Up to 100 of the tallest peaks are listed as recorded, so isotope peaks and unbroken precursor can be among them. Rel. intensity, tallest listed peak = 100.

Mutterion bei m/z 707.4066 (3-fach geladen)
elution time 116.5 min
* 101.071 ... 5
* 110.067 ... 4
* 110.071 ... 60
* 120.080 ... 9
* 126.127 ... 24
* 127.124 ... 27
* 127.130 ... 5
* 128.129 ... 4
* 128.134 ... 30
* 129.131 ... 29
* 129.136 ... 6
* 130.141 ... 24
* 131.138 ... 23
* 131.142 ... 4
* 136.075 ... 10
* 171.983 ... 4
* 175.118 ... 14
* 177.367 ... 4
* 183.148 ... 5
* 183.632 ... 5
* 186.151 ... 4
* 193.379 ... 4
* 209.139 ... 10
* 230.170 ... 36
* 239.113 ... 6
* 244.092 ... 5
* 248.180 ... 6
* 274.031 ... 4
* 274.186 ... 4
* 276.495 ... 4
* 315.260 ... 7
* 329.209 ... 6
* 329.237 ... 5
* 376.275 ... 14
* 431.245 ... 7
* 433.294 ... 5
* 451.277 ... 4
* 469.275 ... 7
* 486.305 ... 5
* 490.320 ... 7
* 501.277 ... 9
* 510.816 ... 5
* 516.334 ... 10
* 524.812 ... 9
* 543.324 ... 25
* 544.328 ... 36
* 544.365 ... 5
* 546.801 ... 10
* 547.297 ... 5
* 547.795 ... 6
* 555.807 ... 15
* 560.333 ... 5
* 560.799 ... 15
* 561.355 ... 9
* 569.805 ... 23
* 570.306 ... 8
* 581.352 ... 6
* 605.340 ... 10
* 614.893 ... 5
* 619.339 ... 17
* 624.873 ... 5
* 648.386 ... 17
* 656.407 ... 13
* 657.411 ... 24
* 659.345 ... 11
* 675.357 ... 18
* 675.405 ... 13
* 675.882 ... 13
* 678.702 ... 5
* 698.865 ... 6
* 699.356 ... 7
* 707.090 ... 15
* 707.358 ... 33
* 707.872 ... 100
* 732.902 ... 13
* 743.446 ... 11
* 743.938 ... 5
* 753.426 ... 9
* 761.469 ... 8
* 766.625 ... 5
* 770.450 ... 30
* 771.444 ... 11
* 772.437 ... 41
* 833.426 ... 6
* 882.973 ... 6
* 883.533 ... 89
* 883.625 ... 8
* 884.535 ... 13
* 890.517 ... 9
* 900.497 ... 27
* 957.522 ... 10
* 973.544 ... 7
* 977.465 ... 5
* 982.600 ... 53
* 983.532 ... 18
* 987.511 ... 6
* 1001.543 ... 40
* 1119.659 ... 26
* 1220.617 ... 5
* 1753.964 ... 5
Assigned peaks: 101.07 imm(Q), 110.07 imm(H), 126.13 reporter, 127.12 reporter, 127.13 reporter, 128.13 reporter, 128.13 reporter, 129.13 reporter, 129.14 reporter, 130.14 reporter, 131.14 reporter, 131.14 reporter, 175.12 y1+, 230.17 cleaved tag, 239.11 internal TH, 244.09 internal DQ, 431.25 b3+, 469.28 y4-NH3+, 486.31 y4+, 516.33 a4+, 543.32 y5+, 544.33 b4+, 560.33 y10++, 560.80 b9-H2O++, 569.81 b9++, 570.31 b9++ iso1, 619.34 b10++, 656.41 y6+, 657.41 b5+, 675.88 b11++, 732.90 b12++, 753.43 y7-NH3+, 770.45 y7+, 772.44 b6+, 883.53 y8+, 884.54 y8+ iso1, 900.50 b7+, 973.54 b17++, 982.60 y9+, 983.53 b8-H2O+, 1001.54 b8+, 1119.66 y10+
Matches:
1. [TMT6plex]-SGGIIDQTHVLNLGPITR [99%]
PTMs: a TMT 6/10/11-plex tag on the N-terminus; Error: +1.3 ppm; Matched intensity: 61%; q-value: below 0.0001; Measured neutral mass: 2119.198 Da; Order not shown by the fragments: S1-G3, P15-T17

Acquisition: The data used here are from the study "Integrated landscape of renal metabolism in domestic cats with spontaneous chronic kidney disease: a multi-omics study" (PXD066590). This sample is of Felis catus origin. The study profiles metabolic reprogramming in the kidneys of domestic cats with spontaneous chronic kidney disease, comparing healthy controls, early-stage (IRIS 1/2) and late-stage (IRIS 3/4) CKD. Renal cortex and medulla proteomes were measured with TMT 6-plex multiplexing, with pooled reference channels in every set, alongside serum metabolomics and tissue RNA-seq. Sample conditions: material: kidney cortex. Protein cleavage by trypsin. The peptides were measured on Orbitrap Fusion Lumos.